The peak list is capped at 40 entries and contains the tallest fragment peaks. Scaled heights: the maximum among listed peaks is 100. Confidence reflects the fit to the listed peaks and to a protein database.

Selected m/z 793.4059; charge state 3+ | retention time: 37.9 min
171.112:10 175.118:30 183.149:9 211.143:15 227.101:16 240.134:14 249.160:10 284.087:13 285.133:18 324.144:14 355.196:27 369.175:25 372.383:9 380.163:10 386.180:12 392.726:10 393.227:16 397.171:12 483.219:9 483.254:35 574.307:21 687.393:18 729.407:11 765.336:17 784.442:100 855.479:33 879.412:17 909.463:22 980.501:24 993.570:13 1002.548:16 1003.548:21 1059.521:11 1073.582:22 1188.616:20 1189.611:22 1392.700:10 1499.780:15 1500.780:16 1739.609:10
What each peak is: 171.112 = internal-GI, 175.118 = y1+, 183.149 = internal-IP-CO, 211.143 = internal-IP, 227.101 = internal-PE, 284.087 = b3+, 355.196 = internal-PEK, 369.175 = a4+, 392.726 = y6++, 397.171 = b4+, 483.254 = internal-PEKQ, 574.307 = y4+, 687.393 = y5+, 784.442 = y6+, 855.479 = y7+, 879.412 = b8+, 1002.548 = y8+, 1073.582 = y9+, 1188.616 = y10+, 1189.611 = prec++, 1499.780 = y13+, 1500.780 = y13+ isotope
Peptide candidates:
* EN[-17.0265]GIPEKQPTIDAFAPLYHVR, 70%

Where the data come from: The sample originates from Flavobacterium johnsoniae UW101. Sample conditions: strain: UW101; material: soluble fraction; extract: SDS-PAGE gel bands, trypsin digest. Digestion enzyme: trypsin. Instrument of acquisition: Orbitrap Fusion Lumos.